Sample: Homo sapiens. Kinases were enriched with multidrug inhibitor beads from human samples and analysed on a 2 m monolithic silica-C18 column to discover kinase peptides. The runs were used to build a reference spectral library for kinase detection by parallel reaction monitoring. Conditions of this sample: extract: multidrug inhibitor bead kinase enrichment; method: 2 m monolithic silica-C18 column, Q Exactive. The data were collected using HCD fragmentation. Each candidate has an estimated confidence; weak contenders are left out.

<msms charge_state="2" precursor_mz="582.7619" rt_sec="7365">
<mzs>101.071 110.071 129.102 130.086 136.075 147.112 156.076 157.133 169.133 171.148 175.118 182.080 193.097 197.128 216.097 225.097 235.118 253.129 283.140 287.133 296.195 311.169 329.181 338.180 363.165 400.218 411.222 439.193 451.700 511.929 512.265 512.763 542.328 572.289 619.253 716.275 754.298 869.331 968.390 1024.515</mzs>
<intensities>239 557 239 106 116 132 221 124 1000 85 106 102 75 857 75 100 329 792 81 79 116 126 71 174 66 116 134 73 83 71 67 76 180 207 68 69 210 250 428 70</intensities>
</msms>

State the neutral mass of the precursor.
Taking the proton mass 1.00728 off the m/z and then multiplying by 2 gives 1163.509 Da.

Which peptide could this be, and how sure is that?
PVVDGEEGEPH (confidence 99%)

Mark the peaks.
169.133 a2, 197.128 b2, 253.129 y2, 110.071 immonium H, 968.390 y9, 235.118 y2-H2O, 869.331 y8, 156.076 y1, 754.298 y7, 411.222 b4, 296.195 b3, 439.193 y4

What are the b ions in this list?
b2, b3 and b4.

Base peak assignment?
Peak at m/z 169.133, assigned a2: the first 2 residues (PV), charge 1+, minus CO.

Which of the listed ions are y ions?
y1, y2, y4, y7, y8 and y9.

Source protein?
Dual specificity mitogen-activated protein kinase kinase 2 (MAP2K2, P36507), residues 282 to 292.